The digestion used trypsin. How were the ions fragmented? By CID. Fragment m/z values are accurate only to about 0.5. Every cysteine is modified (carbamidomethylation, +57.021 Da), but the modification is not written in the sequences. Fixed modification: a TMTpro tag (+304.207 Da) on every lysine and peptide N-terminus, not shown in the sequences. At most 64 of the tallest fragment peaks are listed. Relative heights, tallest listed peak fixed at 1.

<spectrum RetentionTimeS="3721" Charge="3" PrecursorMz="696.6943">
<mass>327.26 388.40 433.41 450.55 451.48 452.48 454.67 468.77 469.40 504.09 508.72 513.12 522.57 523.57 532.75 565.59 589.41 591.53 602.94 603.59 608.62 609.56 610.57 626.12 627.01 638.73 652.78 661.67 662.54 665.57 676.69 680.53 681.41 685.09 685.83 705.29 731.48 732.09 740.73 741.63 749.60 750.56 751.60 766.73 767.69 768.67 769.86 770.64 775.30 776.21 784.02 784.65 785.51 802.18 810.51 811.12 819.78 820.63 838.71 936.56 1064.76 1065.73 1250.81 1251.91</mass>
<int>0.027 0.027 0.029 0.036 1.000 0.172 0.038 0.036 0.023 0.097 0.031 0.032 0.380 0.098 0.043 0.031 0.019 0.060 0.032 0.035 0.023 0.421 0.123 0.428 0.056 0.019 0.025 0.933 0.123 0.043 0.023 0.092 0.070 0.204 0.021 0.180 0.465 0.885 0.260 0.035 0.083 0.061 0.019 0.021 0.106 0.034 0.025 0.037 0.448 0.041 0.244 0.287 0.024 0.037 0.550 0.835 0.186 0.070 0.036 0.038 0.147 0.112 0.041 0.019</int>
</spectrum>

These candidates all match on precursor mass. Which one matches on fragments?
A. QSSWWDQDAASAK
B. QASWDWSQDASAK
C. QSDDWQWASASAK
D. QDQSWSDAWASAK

C

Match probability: 99%
Fragment annotation: 451.48 (y1) | 522.57 (y2) | 609.56 (y3) | 680.53 (y4) | 767.69 (y5) | 838.71 (y6) | 513.12 (y7++) | 433.41 (b1) | 936.56 (b5) | 1064.76 (b6) | 1250.81 (b7) | 626.12 (b7++) | 661.67 (b8++) | 705.29 (b9++) | 740.73 (b10++) | 784.02 (b11++) | 591.53 (y3-H2O) | 749.60 (y5-H2O) | 504.09 (y7-H2O++) | 731.48 (b10-H2O++) | 775.30 (b11-H2O++) | 810.51 (b12-H2O++) | 819.78 (b12++ or y12-H2O++) | 452.48 (y1 iso1) | 523.57 (y2 iso1) | 610.57 (y3 iso1) | 768.67 (y5 iso1) | 1065.73 (b6 iso1) | 1251.91 (b7 iso1)